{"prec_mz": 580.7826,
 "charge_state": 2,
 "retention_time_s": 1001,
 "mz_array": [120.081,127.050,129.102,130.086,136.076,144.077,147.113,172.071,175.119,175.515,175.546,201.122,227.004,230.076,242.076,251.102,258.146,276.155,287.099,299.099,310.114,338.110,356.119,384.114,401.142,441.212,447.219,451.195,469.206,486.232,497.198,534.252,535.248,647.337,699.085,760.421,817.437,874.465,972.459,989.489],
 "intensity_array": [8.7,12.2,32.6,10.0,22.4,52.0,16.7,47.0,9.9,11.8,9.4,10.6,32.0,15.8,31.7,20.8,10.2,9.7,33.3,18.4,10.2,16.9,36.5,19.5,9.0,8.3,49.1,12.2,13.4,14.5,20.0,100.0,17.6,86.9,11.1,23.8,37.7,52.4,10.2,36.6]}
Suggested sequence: [+57.0215]-NDNLEKENK [25%] or ND[+57.0215]NLEKENK [10%]
Localization is not certain.
Fragment ions for the first candidate: 129.102 [y1-H2O]; 130.086 [y1-NH3]; 144.077 [a1]; 147.113 [y1]; 172.071 [b1]; 230.076 [internal-DN]; 258.146 [internal-EK]; 287.099 [b2]; 384.114 [b3-NH3]; 401.142 [b3]; 497.198 [b4-NH3]; 647.337 [y5]; 760.421 [y6]; 874.465 [y7]; 972.459 [y8-NH3]; 989.489 [y8]

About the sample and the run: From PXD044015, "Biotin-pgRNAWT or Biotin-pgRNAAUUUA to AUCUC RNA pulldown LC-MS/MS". Material from Homo sapiens was analysed. The study looked for host proteins that bind hepatitis B virus pregenomic RNA (pgRNA) and control its nuclear export. Conditions of this sample: material: cell lysate; extract: RNA pulldown eluate (biotinylated pgRNA bait). Digest: trypsin. Which instrument and fragmentation? Orbitrap Exploris 480 and HCD.